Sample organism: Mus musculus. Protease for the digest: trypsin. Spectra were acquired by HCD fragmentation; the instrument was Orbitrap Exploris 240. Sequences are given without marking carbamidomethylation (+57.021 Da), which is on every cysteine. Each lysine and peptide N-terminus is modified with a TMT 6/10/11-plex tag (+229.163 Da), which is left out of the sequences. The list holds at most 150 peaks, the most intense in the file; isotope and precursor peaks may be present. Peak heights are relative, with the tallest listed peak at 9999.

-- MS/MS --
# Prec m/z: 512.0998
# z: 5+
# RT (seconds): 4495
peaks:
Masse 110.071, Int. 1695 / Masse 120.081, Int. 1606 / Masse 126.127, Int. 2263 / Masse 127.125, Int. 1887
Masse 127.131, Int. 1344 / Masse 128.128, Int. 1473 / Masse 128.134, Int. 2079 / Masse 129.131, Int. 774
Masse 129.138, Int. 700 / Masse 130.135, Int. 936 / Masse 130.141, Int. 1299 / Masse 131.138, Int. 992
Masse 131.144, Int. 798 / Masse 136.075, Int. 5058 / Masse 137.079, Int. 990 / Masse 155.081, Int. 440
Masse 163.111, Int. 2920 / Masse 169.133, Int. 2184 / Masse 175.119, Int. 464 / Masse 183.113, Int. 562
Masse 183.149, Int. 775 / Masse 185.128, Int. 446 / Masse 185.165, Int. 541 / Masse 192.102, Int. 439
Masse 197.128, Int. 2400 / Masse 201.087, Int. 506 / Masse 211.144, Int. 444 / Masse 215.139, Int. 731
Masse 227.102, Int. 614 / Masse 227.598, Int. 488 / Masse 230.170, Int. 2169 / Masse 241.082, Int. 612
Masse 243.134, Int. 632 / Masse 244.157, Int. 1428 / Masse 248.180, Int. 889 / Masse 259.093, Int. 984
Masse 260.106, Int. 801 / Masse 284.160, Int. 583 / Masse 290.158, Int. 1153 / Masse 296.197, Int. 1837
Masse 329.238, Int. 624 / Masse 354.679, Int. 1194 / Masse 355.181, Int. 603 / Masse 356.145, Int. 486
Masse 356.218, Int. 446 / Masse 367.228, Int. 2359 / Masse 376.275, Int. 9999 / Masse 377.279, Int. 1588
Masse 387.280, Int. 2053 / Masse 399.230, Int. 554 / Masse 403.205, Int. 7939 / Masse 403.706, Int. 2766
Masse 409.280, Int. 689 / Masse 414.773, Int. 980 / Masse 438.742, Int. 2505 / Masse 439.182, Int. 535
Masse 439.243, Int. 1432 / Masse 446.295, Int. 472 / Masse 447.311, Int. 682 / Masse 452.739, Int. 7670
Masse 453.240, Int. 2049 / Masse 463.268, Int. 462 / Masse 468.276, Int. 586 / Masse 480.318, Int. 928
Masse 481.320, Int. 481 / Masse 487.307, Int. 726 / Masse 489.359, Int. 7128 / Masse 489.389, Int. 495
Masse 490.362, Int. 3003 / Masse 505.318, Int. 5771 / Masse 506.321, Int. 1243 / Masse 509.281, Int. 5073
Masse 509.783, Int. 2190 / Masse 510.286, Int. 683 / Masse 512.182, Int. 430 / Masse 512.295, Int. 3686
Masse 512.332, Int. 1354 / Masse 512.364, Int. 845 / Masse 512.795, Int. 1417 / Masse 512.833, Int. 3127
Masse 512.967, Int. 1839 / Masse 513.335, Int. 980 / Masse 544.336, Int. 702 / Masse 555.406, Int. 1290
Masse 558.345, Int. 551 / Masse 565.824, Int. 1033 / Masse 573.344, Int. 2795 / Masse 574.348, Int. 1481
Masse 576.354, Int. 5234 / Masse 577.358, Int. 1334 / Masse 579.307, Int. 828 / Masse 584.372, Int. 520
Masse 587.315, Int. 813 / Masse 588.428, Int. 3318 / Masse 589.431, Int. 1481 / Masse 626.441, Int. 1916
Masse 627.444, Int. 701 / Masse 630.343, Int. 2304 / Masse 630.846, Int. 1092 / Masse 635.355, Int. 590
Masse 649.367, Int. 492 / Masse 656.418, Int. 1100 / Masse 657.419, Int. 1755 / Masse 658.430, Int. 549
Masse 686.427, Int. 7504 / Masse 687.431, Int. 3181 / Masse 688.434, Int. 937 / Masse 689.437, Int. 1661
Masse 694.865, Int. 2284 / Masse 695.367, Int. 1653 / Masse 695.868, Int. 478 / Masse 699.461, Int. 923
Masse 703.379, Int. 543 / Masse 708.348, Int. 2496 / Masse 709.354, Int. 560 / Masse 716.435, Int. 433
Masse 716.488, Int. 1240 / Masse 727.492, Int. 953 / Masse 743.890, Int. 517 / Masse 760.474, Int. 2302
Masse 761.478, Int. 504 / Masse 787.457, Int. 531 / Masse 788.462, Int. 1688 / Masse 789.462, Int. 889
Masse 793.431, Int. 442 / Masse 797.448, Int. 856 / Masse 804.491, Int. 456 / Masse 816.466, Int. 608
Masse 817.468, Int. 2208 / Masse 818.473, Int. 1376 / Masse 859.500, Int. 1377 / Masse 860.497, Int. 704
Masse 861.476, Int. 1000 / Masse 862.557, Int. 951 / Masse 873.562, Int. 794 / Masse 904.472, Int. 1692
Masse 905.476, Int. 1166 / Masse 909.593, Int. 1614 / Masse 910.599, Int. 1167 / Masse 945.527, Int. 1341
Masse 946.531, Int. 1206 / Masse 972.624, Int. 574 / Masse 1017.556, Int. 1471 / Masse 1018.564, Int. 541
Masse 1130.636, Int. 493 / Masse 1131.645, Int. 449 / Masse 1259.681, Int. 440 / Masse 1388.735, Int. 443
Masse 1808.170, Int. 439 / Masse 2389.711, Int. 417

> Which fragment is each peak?
ion	m/z
y1 +K	376.275
y2 +E	505.318
y3 +A	576.354
y4 +L	689.437
y5 +A	760.474
y6 +L	873.562
y7 +V	972.624
b1 +H	367.228
b3 +PD	579.307
b3++	290.158
b4 +E	708.348
b4++	354.679
b5++ +P	403.205
b6 +V	904.472
b6++	452.739
b7 +L	1017.556
b7++	509.281
b8 +L	1130.636
b8++	565.824
b9 +E	1259.681
b9++	630.343
b10 +E	1388.735
b10++	694.865
y2-H2O	487.307
y2-H2O++	244.157
y3-H2O	558.345
PV-CO internal	169.133
LA internal	185.128
PV internal	197.128
AE internal	201.087
LE-CO internal	215.139
EP internal	227.102
EE-H2O internal	241.082
LE internal	243.134
EE internal	259.093
PVV internal	296.197
EEP internal	356.145
LLE internal	356.218
PVVL internal	409.280
PDEP internal	439.182
PVVLA internal	480.318
imm(H)	110.071
cleaved tag	230.170
reporter ion	126.127
reporter ion	127.125
reporter ion	127.131
reporter ion	128.128
reporter ion	128.134
reporter ion	129.131
reporter ion	129.138
reporter ion	130.135
reporter ion	130.141
reporter ion	131.138
reporter ion	131.144
b4++ 13C	355.181
y1 13C	377.279
b5++ 13C	403.706
b6++ 13C	453.240
PVVLA internal 13C	481.320
y2 13C	506.321
b7++ 13C	509.783
b7++ 13C2	510.286
y3 13C	577.358
b9++ 13C	630.846
b10++ 13C	695.367
b10++ 13C2	695.868
b4 13C	709.354
y5 13C	761.478
b6 13C	905.476
b7 13C	1018.564
b8 13C	1131.645

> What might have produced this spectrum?
- HPDEPVLLEEPVVLALAEK: 99%